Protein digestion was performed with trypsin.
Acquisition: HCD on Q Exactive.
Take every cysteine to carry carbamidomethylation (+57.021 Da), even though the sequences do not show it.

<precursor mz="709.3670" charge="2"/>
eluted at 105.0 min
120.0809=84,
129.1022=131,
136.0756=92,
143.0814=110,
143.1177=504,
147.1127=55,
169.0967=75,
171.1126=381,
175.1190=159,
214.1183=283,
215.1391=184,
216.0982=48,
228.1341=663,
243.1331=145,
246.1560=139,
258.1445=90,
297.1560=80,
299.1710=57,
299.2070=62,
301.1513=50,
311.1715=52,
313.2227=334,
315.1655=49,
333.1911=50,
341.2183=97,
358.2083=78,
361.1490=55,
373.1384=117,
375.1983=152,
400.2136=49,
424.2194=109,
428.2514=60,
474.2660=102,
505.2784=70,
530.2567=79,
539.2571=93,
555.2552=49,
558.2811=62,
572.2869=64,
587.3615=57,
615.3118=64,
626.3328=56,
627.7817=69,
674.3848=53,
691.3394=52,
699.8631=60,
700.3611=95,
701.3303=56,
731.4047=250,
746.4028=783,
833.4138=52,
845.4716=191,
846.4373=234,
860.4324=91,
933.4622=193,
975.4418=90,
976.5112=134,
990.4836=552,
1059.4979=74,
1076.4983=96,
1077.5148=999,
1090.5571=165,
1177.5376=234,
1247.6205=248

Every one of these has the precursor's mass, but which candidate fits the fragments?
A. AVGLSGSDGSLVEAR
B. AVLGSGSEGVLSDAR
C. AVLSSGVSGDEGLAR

Answer: A
Matched ions (b and y): 16 for A, 11 for B and 5 for C.

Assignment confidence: very high, 99%
Fragment assignments:
143.1177: a_2
171.1126: b_2
175.1190: y_1
228.1341: b_3
246.1560: y_2
258.1445: int(GLS)
313.2227: a_4
315.1655: int(GLSG)
341.2183: b_4
375.1983: y_3
428.2514: b_5
474.2660: y_4
530.2567: y_11-H2O^2
539.2571: y_11^2
615.3118: y_13-H2O^2
674.3848: y_6
700.3611: precursor-H2O^2
731.4047: y_7
846.4373: y_8
933.4622: y_9
990.4836: y_10
1059.4979: y_11-H2O
1077.5148: y_11
1247.6205: y_13